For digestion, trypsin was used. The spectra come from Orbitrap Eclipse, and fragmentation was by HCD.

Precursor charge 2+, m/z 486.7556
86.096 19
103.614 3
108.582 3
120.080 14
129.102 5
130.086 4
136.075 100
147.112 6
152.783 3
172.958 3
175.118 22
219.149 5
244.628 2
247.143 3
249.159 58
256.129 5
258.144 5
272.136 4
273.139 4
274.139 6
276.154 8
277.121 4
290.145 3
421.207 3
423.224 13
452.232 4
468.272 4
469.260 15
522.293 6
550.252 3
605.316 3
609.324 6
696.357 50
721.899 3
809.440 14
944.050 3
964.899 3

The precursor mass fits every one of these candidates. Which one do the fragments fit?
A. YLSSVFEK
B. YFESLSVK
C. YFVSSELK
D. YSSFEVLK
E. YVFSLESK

Candidate A: YLSSVFEK.

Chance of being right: 0.99
Interpreted peaks: {"86.096": "immonium L/I", "120.080": "immonium F", "129.102": "y1-H2O", "130.086": "y1-NH3", "136.075": "immonium Y", "147.112": "y1", "219.149": "internal VF-CO", "247.143": "internal VF", "249.159": "a2", "256.129": "internal SSV-H2O", "258.144": "y2-H2O", "274.139": "internal SSV", "276.154": "y2", "421.207": "internal SSVF", "423.224": "y3", "522.293": "y4", "609.324": "y5", "696.357": "y6", "809.440": "y7"}